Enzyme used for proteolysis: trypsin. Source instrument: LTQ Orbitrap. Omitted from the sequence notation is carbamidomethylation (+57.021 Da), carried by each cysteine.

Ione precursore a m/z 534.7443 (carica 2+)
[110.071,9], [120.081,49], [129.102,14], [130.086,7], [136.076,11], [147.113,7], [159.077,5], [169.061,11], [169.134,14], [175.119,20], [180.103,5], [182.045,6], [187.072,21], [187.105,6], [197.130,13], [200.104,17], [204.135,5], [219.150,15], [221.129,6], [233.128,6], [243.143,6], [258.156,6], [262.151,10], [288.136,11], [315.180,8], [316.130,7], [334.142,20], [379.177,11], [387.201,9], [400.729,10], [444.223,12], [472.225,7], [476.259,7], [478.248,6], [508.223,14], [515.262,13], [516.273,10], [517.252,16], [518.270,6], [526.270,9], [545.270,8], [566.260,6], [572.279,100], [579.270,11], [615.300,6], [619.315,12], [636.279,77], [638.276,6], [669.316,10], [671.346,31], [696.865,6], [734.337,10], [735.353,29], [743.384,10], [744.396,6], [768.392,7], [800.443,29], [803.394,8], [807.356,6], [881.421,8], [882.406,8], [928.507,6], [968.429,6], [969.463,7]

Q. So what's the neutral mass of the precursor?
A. Using (m/z − 1.00728) × 2, the mass is 1067.474 Da.

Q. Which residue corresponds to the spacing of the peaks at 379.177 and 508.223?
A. Subtraction gives 129.046, which matches the residue mass of glutamate (E) (129.043).

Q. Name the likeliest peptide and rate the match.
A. {"EGFVGAEGM[Oxidation]R": "99%"}

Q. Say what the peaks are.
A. imm(F) (120.081) | a2+ (159.077) | b2-H2O+ (169.061) | y1+ (175.119) | b2+ (187.072) | y2-CH4SO+ (258.156) | y3-CH4SO+ (315.180) | b3-H2O+ (316.130) | b3+ (334.142) | y3+ (379.177) | y4-CH4SO+ (444.223) | b5-H2O+ (472.225) | y4+ (508.223) | y5-CH4SO+ (515.262) | y6-CH4SO+ (572.279) | y6+ (636.279) | y7-CH4SO+ (671.346) | y7+ (735.353) | y8+ (882.406)

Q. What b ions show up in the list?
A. b2 and b3.